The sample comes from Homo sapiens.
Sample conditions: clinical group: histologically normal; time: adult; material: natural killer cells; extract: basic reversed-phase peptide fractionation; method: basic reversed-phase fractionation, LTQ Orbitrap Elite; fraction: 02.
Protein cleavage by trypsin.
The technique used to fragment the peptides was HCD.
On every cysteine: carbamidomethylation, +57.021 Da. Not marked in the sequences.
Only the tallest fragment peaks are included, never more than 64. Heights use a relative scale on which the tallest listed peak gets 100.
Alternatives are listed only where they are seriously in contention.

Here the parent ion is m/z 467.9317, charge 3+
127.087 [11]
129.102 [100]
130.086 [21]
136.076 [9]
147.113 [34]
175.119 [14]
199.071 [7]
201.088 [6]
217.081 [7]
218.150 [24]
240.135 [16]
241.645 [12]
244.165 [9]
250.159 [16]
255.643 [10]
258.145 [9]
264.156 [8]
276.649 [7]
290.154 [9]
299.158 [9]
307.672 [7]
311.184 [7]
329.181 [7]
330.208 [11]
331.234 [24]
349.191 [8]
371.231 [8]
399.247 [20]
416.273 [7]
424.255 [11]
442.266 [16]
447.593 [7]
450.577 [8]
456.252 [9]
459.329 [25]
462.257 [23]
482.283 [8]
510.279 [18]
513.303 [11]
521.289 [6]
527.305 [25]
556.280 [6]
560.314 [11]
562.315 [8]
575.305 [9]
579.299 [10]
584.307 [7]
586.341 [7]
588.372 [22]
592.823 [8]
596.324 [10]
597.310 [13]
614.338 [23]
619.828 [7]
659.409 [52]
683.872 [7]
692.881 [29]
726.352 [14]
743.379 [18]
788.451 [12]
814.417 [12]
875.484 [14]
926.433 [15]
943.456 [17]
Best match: (carb)-KRAQSEAEKLAK, 0.99
Precursor error: -0.2 ppm
Intensity explained: 74%
Protein: Moesin (MSN, P26038)
Protein positions: 380-391
Organism: Homo sapiens
Order not shown by the fragments: K1-A3
Annotation:
* 147.113 = y1+
* 218.150 = y2+
* 331.234 = y3+
* 459.329 = y4+
* 588.372 = y5+
* 659.409 = y6+
* 330.208 = y6++
* 788.451 = y7+
* 875.484 = y8+
* 399.247 = b3+
* 527.305 = b4+
* 264.156 = b4++
* 614.338 = b5+
* 307.672 = b5++
* 743.379 = b6+
* 814.417 = b7+
* 943.456 = b8+
* 592.823 = b10++
* 129.102 = y1-H2O+
* 130.086 = y1-NH3+
* 311.184 = b2-NH3+
* 510.279 = b4-NH3+
* 255.643 = b4-NH3++
* 596.324 = b5-H2O+
* 597.310 = b5-NH3+
* 299.158 = b5-NH3++
* 726.352 = b6-NH3+
* 926.433 = b8-NH3+
* 584.307 = b10-NH3++
* 619.828 = b11-NH3++
* 586.341 = a5+
* 462.257 = precursor-NH3+++
* 199.071 = internal SE-H2O
* 201.088 = internal EA
* 217.081 = internal SE
* 240.135 = internal EK-H2O
* 258.145 = internal EK
* 329.181 = internal AEK
* 371.231 = internal EKL
* 442.266 = internal AEKL